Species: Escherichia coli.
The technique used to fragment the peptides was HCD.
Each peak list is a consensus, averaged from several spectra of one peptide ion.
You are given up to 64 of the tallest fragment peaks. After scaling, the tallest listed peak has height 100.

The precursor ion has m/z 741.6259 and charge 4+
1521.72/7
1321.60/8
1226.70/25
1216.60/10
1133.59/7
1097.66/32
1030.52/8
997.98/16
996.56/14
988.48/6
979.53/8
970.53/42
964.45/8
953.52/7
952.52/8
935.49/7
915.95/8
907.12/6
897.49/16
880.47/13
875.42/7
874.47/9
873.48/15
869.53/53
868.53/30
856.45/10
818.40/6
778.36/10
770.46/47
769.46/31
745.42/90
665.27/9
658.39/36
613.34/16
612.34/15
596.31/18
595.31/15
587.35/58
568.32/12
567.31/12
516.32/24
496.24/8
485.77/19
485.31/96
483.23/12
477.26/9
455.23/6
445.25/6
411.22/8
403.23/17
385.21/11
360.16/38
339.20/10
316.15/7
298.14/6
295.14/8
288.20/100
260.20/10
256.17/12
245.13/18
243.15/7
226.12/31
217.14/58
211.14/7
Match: LMDLSINKN(+0.98)WIDKEEYPQSAAIDLR [toss-up]; alternatively LMDLSIN(+0.98)KNWIDKEEYPQSAAIDLR [toss-up]
The site of the modification is ambiguous.
What each peak is (first sequence): {"288.20": "y2", "745.42": "y7", "587.35": "y5", "217.14": "a2", "970.53": "y9", "360.16": "b3", "658.39": "y6", "226.12": "int. PQ", "516.32": "y4", "485.77": "y9++", "245.13": "b2", "403.23": "y3", "897.49": "b8-H2O", "873.48": "y8", "256.17": "int. AAI", "568.32": "int. PQSAAI", "856.45": "y8-NH3", "1216.60": "b10", "477.26": "y9-NH3++", "915.95": "b15++", "1030.52": "b9", "952.52": "y9-H2O", "953.52": "y9-H2O M+1", "316.15": "int. DLS", "243.15": "int. NK", "1133.59": "y10", "298.14": "int. DLS-H2O", "988.48": "b16-H2O++", "907.12": "y23+++", "455.23": "b4-H2O"}